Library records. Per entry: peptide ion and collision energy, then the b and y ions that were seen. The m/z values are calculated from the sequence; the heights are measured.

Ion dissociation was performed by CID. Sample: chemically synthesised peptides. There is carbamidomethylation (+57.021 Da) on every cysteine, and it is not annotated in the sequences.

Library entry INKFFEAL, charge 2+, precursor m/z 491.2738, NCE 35
203.139/35 y2
228.134/29 b2
325.687/2 b5²⁺
332.182/16 y3
356.229/17 b3
377.710/5 y6²⁺
390.208/6 b6²⁺
425.727/91 b7²⁺
434.732/12 y7²⁺
479.250/22 y4
503.298/16 b4
626.318/26 y5
650.366/34 b5
754.413/100 y6
779.409/58 b6
850.446/76 b7
868.456/55 y7

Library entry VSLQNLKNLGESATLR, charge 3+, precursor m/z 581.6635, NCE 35
175.119/2 y1
187.108/5 b2
274.164/2 y5²⁺
288.203/8 y2
300.192/2 b3
338.685/4 y6²⁺
367.196/1 y7²⁺
389.251/39 y3
392.240/2 b7²⁺
423.738/4 y8²⁺
428.250/8 b4
449.261/8 b8²⁺
460.288/39 y4
480.759/4 y9²⁺
505.803/42 b9²⁺
534.314/16 b10²⁺
542.293/16 b5
544.807/22 y10²⁺
547.320/72 y5
598.835/25 b11²⁺
601.349/12 y11²⁺
642.351/40 b12²⁺
655.377/23 b6
658.370/43 y12²⁺
676.362/40 y6
677.870/20 b13²⁺
722.399/23 y13²⁺
728.394/9 b14²⁺
733.384/100 y7
778.941/57 y14²⁺
783.472/9 b7
784.936/5 b15²⁺
822.457/42 y15²⁺
846.468/3 y8
897.515/13 b8
960.511/4 y9
1010.599/6 b9
1067.621/5 b10
1196.663/2 b11

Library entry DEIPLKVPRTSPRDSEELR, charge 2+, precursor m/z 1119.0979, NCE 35
417.246/2 y3
633.320/27 y5
745.428/1 b13²⁺
748.347/8 y6
795.461/2 b7
802.941/5 b14²⁺
835.453/1 y14²⁺
910.979/2 b16²⁺
940.521/5 y16²⁺
975.500/7 b17²⁺
997.063/25 y17²⁺
1001.501/5 y8
1032.042/40 b18²⁺
1048.615/2 b9
1061.584/100 y18²⁺
1088.533/49 y9
1149.663/1 b10
1236.695/1 b11
1489.849/8 b13
1604.875/17 b14
1820.950/2 b16
1949.993/1 b17

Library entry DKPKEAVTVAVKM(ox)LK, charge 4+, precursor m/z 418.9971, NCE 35
130.602/2 y2²⁺
147.113/3 y1
171.095/1 b3²⁺
235.142/10 b4²⁺
244.129/4 b2
260.197/2 y2
290.496/7 b8³⁺
299.663/6 b5²⁺
317.701/3 y5²⁺
335.182/6 b6²⁺
341.182/3 b3
347.198/1 b10³⁺
353.220/10 y6²⁺
359.223/2 y10³⁺
380.220/94 b11³⁺
384.716/1 b7²⁺
402.754/51 y7²⁺
407.232/24 y3
435.240/8 b8²⁺
444.935/4 y12³⁺
453.278/27 y8²⁺
469.277/7 b4
471.931/5 b13³⁺
477.286/100 y13³⁺
484.774/2 b9²⁺
502.812/21 y9²⁺
509.625/4 b14³⁺
519.985/4 y14³⁺
520.293/10 b10²⁺
535.327/8 y4
538.331/32 y10²⁺
569.827/1 b11²⁺
602.852/16 y11²⁺
633.874/2 b12²⁺
634.396/3 y5
666.900/3 y12²⁺
705.433/5 y6
768.425/1 b7

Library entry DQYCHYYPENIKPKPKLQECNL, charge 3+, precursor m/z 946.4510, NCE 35
406.175/4 y3
407.156/5 b3
501.258/1 y8²⁺
515.690/2 b7²⁺
535.218/1 y4
564.216/3 b8²⁺
565.305/4 y9²⁺
567.187/2 b4
613.832/8 y10²⁺
628.737/1 b9²⁺
663.277/3 y5
677.879/9 y11²⁺
685.759/9 b10²⁺
704.246/13 b5
734.421/4 y12²⁺
742.301/13 b11²⁺
776.361/4 y6
791.443/15 y13²⁺
806.348/2 b12²⁺
854.875/2 b13²⁺
855.964/3 y14²⁺
867.309/28 b6
904.456/45 y7
918.922/14 b14²⁺
967.449/2 b15²⁺
986.022/45 y16²⁺
1001.508/33 y8
1030.372/58 b7
1031.496/27 b16²⁺
1067.554/40 y17²⁺
1088.038/8 b17²⁺
1127.425/7 b8
1129.603/3 y9
1136.083/46 y18²⁺
1152.068/15 b18²⁺
1216.099/36 y19²⁺
1226.656/100 y10
1256.468/13 b9
1296.604/5 b20²⁺
1297.630/13 y20²⁺
1353.626/3 b21²⁺
1354.751/12 y11
1370.511/13 b10
1467.835/3 y12
1483.595/30 b11
1611.690/6 b12